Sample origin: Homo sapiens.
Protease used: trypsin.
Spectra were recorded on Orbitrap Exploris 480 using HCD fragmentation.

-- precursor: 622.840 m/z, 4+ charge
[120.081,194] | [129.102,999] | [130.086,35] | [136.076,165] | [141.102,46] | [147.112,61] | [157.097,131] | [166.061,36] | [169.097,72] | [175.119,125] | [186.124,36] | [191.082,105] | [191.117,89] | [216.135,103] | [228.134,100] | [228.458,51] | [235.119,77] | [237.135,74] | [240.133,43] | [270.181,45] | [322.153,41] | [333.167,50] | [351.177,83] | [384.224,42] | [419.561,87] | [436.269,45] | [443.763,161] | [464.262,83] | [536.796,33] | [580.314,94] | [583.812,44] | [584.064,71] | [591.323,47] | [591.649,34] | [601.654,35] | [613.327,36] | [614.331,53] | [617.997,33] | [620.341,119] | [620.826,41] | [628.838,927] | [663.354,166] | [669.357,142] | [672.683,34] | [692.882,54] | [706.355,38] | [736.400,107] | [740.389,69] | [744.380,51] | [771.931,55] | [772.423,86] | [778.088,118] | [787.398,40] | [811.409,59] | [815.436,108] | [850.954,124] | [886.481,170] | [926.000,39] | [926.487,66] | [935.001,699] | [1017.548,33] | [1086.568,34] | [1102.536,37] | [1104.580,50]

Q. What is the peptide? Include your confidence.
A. GVLNVHPAASASKPSADQIRQSVR
P(correct): 99%

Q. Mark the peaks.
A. a2 (129.102), int. PA-CO (141.102), b2 (157.097), int. PA (169.097), y1 (175.119), int. SK (216.135), int. LN (228.134), int. HP (235.119), int. VH (237.135), int. PAA (240.133), b3 (270.181), int. NVH (351.177), b4 (384.224), y11+++ (419.561), y7++ (443.763), int. LNVH (464.262), y9++ (536.796), y10++ (580.314), y17+++ (591.323), y11++ (628.838), y19+++ (669.357), y12++ (692.882), y13++ (736.400), y21+++ (740.389), y22+++ (778.088), y15++ (815.436), y16++ (850.954), y17++ (886.481), y18-H2O++ (926.000), y18-NH3++ (926.487), y18++ (935.001), b11 (1017.548), b12-H2O (1086.568), b12 (1104.580)

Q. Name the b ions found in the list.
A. b2, b3, b4, b11 and b12.

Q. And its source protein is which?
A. PHD finger protein 3 (PHF3, Q92576), residues 909 to 932.

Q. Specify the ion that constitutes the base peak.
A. At m/z 129.102 the ion is a2, which denotes the first 2 residues (GV), charge 1+, minus CO.

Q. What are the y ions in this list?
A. y1, y7, y9, y10, y11, y12, y13, y15, y16, y17, y18, y19, y21 and y22.